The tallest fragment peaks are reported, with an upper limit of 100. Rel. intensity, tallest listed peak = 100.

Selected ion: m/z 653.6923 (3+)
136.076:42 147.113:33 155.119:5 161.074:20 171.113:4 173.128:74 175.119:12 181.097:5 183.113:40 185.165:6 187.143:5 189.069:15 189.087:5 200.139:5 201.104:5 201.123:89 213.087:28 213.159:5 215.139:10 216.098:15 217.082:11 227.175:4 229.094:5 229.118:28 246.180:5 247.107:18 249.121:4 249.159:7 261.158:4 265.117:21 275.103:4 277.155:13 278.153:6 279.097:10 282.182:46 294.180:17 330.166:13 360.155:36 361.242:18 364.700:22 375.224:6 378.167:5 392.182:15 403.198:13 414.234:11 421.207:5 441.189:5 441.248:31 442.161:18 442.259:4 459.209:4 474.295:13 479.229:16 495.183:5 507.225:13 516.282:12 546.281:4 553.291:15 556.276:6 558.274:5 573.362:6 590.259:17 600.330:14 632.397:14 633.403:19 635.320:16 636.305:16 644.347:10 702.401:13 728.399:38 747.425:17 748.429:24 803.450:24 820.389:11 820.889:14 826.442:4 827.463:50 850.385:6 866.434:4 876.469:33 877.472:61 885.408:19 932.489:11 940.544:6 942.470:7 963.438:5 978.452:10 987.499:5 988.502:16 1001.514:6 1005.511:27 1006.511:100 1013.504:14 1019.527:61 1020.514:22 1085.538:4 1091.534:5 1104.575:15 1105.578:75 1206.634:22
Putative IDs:
1. VKSEGVQVISETEVVEVK (99%)
Mods: none | Monoisotopic mass: 1958.0572 Da | Error: -1.1 ppm | Matched intensity: 18% | Bonds covered: 12 of 17 | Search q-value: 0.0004 | Protein's organism: Psylliodes chrysocephalus | Order not fixed by the main ion series: V1-V6
Labelled peaks: 147.113 y1, 246.180 y2, 375.224 y3, 474.295 y4, 573.362 y5, 702.401 y6, 803.450 y7, 932.489 y8, 1019.527 y9, 600.330 b6, 728.399 b7, 364.700 b7^2, 827.463 b8, 414.234 b8^2, 940.544 b9, 1001.514 y9-H2O
Probable co-eluting peptide: VTVEEDGTITIK (2+, m/z 652.85): 201.123 b2, 361.242 y3, 558.274 b5, 632.397 y6, 747.425 y7, 876.469 y8, 1005.511 y9, 1104.575 y10

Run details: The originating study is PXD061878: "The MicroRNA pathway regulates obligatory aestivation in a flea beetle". Sample source (organism): Psylliodes chrysocephalus. The digesting enzyme was trypsin. Instrument used: Q Exactive. Fragmentation used: HCD.